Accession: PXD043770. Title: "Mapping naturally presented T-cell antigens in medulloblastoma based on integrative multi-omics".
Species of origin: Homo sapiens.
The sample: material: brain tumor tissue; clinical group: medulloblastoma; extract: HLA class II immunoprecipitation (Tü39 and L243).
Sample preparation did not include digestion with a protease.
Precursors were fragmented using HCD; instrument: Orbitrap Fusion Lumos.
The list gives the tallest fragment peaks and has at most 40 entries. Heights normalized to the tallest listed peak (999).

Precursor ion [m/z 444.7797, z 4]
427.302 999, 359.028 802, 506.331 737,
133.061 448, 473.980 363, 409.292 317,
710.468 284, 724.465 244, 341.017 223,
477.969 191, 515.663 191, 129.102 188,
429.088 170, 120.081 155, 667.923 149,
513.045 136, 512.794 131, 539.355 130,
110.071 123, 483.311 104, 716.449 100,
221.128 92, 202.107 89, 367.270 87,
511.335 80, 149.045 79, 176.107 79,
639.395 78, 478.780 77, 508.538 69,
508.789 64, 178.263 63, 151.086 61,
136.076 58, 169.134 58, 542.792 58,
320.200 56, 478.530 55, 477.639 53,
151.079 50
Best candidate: IRQIQLAKRLNLPVN, 90%
Monoisotopic mass: 1775.0894 Da; Neutral mass: 1775.090 Da
Peaks accounted for: y_1 (133.061); b_12^2+ (724.465); b_13^3+ (515.663); b_11^2+ (667.923); b_12^3+ (483.311); b_4 (511.335); b_5 (639.395); b_5^2+ (320.200)